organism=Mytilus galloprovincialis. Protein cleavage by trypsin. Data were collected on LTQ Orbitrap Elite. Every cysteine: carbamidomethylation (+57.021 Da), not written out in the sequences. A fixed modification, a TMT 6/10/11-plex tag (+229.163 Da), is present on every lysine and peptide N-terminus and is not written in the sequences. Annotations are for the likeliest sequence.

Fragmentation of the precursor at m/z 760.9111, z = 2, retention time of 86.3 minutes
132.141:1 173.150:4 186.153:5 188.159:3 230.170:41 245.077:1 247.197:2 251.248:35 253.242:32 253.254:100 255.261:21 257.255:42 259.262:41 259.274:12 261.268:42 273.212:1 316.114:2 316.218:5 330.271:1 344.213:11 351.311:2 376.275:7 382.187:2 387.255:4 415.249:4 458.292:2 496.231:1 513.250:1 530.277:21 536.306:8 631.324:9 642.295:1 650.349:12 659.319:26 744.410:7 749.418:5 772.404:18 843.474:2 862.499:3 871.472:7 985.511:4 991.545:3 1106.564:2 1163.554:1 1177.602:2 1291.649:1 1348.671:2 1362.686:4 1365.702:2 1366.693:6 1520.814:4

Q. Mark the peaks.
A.
376.275	y1+
536.306	y2+
650.349	y3+
749.418	y4+
862.499	y5+
991.545	y6+
1106.564	y7+
1177.602	y8+
344.213	b1+
415.249	b2+
530.277	b3+
659.319	b4+
772.404	b5+
871.472	b6+
985.511	b7+
513.250	b3-NH3+
642.295	b4-NH3+
316.218	a1+
387.255	a2+
631.324	a4+
744.410	a5+
843.474	a6+
1520.814	precursor+
316.114	internal ADE
230.170	intact tag

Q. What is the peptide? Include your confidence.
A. NADELVNCK, probability 99%

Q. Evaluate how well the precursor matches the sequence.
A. The calculated m/z comes out at 760.9108, for an error of +0.4 ppm.

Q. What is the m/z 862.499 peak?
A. m/z 862.499 is assigned as y5+, that is, the last 5 residues (LVNCK), charge 1+.